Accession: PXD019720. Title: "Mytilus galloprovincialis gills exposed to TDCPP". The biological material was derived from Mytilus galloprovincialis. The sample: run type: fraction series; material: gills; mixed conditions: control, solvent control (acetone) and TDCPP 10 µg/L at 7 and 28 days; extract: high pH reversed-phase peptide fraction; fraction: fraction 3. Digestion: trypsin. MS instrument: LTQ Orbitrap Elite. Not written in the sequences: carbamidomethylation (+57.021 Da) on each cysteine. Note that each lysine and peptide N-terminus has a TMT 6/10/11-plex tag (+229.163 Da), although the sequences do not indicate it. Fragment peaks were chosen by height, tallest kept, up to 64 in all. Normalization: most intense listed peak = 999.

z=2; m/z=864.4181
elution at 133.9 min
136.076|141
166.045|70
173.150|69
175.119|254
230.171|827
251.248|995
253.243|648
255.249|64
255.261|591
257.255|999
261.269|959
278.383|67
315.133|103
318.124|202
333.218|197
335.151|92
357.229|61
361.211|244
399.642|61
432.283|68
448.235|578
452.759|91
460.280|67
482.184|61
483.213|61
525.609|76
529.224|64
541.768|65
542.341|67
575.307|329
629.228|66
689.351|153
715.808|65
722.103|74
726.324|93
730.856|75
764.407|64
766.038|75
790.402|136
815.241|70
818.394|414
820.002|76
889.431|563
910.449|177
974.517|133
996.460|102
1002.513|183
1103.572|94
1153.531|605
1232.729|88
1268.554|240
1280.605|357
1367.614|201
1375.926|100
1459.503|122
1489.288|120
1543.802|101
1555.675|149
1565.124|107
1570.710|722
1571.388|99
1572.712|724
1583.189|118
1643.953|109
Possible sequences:
  MVDNEAIYDICR, probability 65%
  MVDNEALYDICR, probability 35%
Precursor neutral mass: 1726.822 Da
Peak annotations for the leading candidate:
y1 175.119
y2 335.151
y3 448.235
y5 726.324
y7 910.449
y9 1153.531
y10 1268.554
b1 361.211
b2 460.280
b3 575.307
b4 689.351
b5 818.394
b6 889.431
b7 1002.513
b9 1280.605
y2-NH3 318.124
a1 333.218
a2 432.283
a5 790.402
a7 974.517
internal NEA 315.133
imm. Y 136.076
intact tag 230.171